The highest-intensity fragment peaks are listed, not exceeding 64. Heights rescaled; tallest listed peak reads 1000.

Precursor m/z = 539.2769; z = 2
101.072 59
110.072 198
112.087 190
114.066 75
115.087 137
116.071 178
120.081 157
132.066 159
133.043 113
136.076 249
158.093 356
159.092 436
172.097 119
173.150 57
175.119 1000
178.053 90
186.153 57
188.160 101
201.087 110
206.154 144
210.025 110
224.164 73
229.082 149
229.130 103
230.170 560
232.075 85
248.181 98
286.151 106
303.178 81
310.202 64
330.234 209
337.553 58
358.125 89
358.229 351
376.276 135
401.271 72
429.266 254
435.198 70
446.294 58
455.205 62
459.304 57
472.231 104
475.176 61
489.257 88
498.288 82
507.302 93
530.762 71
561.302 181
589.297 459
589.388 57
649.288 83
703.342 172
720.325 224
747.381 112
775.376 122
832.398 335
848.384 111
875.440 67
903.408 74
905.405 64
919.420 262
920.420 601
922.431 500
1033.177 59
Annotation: 175.119 (y1); 303.178 (y3); 489.257 (y4); 649.288 (y5); 720.325 (y6); 358.229 (b1); 429.266 (b2); 589.297 (b3); 775.376 (b4); 832.398 (b5); 158.093 (y1-NH3); 229.130 (y2-NH3); 286.151 (y3-NH3); 472.231 (y4-NH3); 330.234 (a1); 401.271 (a2); 561.302 (a3); 747.381 (a4); 530.762 (p-NH3 2+); 232.075 (int AC[+57.0215]); 475.176 (int AC[+57.0215]WG); 101.072 (imm Q); 112.087 (imm R-NH3); 133.043 (imm C(cam)); 159.092 (imm W); 230.170 (cleaved tag)
Leading candidate: [+229.1629]-QAC[+57.0215]WGAR
Posterior probability: 0.99
Chemical formula: C43[13C]4H73N14[15N]O12S
Calculated monoisotopic mass: 1076.5388 Da
Mass error: +0.4 ppm
Intensity explained: 54%
Bonds covered: 6 of 6
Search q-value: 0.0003
Source protein: Cytochrome c oxidase assembly factor 6 homolog (Coa6, Q8BGD8)
Organism: Mus musculus
Observed mass: 1076.539 Da
Order taken from the database: none

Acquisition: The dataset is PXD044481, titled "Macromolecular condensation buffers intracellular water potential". Sample organism: Mus musculus. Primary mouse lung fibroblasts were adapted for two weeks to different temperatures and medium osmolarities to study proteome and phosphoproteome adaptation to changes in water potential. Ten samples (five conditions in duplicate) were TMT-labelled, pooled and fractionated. Sample conditions: material: primary lung fibroblasts; tmt channels: control, hypoosmotic, hyperosmotic, low temperature, high temperature (duplicates) mixed in one run. The digest was prepared with trypsin. The measurements used Q Exactive as the mass spectrometer and HCD for fragmentation.